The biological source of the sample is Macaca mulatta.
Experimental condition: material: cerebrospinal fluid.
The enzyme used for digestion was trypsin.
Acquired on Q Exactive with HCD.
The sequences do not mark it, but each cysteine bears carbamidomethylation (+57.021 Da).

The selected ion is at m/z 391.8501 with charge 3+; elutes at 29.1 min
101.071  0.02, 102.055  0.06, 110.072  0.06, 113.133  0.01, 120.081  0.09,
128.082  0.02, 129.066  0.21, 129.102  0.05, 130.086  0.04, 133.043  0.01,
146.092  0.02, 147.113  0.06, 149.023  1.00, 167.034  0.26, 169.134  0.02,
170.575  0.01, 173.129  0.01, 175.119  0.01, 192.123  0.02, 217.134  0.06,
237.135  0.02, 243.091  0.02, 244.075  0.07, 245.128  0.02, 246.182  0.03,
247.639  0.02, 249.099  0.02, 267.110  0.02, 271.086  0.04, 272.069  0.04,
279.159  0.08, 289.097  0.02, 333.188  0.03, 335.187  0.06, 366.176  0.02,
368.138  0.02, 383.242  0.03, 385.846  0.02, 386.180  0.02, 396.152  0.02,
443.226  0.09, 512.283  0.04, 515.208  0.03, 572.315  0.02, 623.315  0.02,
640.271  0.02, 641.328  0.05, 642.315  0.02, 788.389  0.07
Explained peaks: 147.113 is y1 +K | 246.182 is y2 +V | 383.242 is y3 +H | 192.123 is y3++ | 512.283 is y4 +E | 641.328 is y5 +E | 788.389 is y6 +F | 443.226 is y7++ +P | 289.097 is b2 +QC | 129.102 is y1-H2O | 130.086 is y1-NH3 | 247.639 is y4-H2O++ | 623.315 is y5-H2O | 271.086 is b2-H2O | 272.069 is b2-NH3 | 368.138 is b3-H2O | 515.208 is b4-H2O | 101.071 is a1 | 385.846 is prec-H2O+++ | 386.180 is prec-NH3+++ | 366.176 is int. EHV | 396.152 is int. EEH | 640.271 is int. PFEEH | 102.055 is Imm-E | 110.072 is Imm-H | 120.081 is Imm-F | 133.043 is Imm-C(cam)
Call: QCPFEEHVK (99%)
Mods: only the fixed ones; Formula: C51H76N14O16S; Precursor error: +0.0 ppm; Matched intensity: 33%; Backbone bonds with an ion: 7 of 8; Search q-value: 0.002; Measured neutral mass: 1172.528 Da